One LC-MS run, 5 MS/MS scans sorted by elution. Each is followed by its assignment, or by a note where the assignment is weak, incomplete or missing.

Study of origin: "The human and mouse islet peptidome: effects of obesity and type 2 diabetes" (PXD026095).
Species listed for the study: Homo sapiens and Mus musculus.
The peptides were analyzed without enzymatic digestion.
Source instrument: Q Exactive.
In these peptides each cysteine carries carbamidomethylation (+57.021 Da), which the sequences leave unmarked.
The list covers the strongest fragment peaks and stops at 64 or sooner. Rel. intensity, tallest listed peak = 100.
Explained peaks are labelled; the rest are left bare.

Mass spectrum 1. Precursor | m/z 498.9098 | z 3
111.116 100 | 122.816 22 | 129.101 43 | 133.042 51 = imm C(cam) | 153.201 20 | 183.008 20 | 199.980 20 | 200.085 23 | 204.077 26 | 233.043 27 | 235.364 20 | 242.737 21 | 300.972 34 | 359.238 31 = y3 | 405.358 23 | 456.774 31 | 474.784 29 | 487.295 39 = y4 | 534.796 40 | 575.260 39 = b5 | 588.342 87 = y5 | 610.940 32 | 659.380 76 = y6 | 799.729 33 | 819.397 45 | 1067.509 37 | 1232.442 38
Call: KCNTATCATQRLA (prob. 90%)
Matched intensity: 32%
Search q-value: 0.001
Observed mass: 1493.708 Da

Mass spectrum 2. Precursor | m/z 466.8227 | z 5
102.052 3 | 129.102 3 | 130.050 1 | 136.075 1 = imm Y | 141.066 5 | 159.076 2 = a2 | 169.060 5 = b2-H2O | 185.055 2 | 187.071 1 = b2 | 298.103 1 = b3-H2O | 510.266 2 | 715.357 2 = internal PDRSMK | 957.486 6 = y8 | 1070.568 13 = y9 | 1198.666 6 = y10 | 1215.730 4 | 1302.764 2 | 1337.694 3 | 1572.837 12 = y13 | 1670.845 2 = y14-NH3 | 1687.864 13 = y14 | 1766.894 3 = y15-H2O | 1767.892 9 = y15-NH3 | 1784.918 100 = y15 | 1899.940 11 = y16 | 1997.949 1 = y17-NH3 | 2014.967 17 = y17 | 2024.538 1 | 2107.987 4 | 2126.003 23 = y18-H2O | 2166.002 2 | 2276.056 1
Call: EGEDDPDRSMKLSFRTRAYG (prob. 90%)
Matched intensity: 87%
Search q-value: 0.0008
Protein's organism: Mus musculus
Observed mass: 2329.077 Da

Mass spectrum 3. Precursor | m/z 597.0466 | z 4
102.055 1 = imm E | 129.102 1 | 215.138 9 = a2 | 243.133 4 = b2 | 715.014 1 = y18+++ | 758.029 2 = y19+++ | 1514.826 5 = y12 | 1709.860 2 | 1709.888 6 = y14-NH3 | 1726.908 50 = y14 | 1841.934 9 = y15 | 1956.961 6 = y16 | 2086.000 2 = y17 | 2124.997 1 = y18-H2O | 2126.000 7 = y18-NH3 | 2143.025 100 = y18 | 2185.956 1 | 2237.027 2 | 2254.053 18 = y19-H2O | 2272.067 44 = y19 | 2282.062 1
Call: LEGEDDPDRSMKLSFRTRAY-[Amidated] (prob. 90%)
Matched intensity: 97%
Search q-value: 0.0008
Protein's organism: Mus musculus
Observed mass: 2384.157 Da

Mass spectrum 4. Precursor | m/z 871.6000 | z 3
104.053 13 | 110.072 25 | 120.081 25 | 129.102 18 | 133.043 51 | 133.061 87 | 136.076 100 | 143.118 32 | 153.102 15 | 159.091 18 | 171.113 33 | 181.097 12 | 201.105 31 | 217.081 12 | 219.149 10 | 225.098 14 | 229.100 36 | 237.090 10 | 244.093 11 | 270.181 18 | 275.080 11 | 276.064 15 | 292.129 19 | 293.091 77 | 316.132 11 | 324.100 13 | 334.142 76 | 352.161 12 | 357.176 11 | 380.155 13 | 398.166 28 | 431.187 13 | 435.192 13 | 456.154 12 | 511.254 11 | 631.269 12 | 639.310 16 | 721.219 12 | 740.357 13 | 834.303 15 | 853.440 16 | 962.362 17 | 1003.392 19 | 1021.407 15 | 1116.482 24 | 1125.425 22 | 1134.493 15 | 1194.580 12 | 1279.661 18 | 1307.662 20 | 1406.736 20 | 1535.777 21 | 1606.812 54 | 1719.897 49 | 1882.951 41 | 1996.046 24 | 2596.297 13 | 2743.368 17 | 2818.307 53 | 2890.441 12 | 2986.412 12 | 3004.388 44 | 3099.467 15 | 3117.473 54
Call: no confident match
Observed mass: 2611.778 Da

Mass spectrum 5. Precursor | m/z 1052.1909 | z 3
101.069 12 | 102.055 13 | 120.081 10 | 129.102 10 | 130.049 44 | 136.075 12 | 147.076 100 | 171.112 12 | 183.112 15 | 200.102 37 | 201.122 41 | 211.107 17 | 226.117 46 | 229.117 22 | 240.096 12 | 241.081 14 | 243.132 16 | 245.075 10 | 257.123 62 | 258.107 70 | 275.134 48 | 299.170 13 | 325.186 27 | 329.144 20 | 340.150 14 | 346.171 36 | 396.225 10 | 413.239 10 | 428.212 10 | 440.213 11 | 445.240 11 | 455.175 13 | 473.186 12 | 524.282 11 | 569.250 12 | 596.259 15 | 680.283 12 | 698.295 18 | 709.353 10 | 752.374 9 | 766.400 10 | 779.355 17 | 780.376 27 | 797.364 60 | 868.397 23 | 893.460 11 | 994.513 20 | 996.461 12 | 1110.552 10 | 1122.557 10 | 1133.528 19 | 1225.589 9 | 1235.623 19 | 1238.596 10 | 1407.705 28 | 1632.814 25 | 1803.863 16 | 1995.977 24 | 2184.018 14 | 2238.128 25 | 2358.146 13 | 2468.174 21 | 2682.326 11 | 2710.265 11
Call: unassigned
Observed mass: 3153.551 Da